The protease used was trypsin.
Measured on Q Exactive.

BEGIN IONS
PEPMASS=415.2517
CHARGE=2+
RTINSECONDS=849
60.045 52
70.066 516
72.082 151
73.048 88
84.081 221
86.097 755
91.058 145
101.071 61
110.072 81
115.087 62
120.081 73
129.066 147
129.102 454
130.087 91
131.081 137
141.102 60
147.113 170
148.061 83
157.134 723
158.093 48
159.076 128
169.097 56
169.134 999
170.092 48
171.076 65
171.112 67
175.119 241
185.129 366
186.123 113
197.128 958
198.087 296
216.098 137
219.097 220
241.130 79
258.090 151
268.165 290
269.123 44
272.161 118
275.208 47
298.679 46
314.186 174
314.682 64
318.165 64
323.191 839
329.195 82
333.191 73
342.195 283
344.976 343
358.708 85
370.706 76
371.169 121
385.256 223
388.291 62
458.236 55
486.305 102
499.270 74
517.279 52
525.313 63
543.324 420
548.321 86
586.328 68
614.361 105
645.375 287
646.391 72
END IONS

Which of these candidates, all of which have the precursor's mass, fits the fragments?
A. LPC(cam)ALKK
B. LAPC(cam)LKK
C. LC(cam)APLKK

B fits best. Matching b and y ions: 6 for A, 9 for B and 5 for C.

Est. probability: 99%
Matched peaks: 70.07 = immonium P, 84.08 = immonium K-NH3, 86.10 = immonium L/I, 129.10 = y1-H2O, 130.09 = y1-NH3, 147.11 = y1, 157.13 = a2, 185.13 = b2, 275.21 = y2, 323.19 = y5(2+), 333.19 = b6-H2O(2+), 342.20 = b6(2+), 358.71 = y6(2+), 388.29 = y3, 499.27 = int(PC(cam)LK), 548.32 = y4, 645.38 = y5
Probable second peptide in the scan: AGSAGTPLR, 2+, precursor 415.23. Ions: 129.07 = b2, 175.12 = y1, 216.10 = b3, 385.26 = y3, 486.31 = y4, 543.32 = y5, 614.36 = y6